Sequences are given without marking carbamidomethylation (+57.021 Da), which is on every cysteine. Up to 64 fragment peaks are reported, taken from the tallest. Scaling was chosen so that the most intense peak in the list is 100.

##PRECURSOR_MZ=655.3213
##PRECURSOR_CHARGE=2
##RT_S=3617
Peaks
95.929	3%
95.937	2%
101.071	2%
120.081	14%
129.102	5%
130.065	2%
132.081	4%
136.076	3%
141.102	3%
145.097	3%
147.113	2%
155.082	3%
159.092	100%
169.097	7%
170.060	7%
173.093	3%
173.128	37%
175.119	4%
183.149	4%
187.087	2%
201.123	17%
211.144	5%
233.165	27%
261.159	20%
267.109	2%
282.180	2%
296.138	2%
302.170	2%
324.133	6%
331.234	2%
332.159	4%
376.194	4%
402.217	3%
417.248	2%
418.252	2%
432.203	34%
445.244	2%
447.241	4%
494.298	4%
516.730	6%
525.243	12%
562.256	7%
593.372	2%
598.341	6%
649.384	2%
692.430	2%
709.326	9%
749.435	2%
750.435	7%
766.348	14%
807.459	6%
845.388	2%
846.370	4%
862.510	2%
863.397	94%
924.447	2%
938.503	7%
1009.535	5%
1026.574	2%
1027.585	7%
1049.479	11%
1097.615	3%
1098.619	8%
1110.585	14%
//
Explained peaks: 175.12 -> y1 +R, 376.19 -> y3 +NS, 562.26 -> y5 +GE, 709.33 -> y6 +F, 766.35 -> y7 +G, 863.40 -> y8 +P, 432.20 -> y8^2+, 1049.48 -> y9 +W, 525.24 -> y9^2+, 261.16 -> b2 +FL, 447.24 -> b3 +W, 845.39 -> y8-18, 846.37 -> y8-17, 516.73 -> y9-17^2+, 233.17 -> a2, 155.08 -> internal-PG, 120.08 -> immonium F, 159.09 -> immonium W
Assignment: FLWPGFGENSR [high]
Modifications: none | Calculated monoisotopic mass: 1308.6251 Da | Share of listed intensity explained: 62% | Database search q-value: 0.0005 | Protein: Phosphoenolpyruvate carboxykinase [GTP] (PSYICH_LOCUS2945, A0A9P0G9B7) | Species: Psylliodes chrysocephalus | Precursor neutral mass: 1308.628 Da | Order taken from the database: F1-L2, G7-E8, N9-S10
Likely also present: TVTAMDVVYALK [z=2] - 147.11 -> y1, 201.12 -> b2, 302.17 -> b3, 331.23 -> y3, 494.30 -> y4, 692.43 -> y6, 807.46 -> y7, 938.50 -> y8, 1009.54 -> y9, 1110.59 -> y10

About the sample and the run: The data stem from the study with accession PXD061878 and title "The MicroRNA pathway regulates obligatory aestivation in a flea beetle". Organism(s): Psylliodes chrysocephalus. Conditions of this sample: material: whole body, adult females (pool of 4). The digesting enzyme was trypsin. The measurements used Q Exactive as the mass spectrometer and HCD for fragmentation.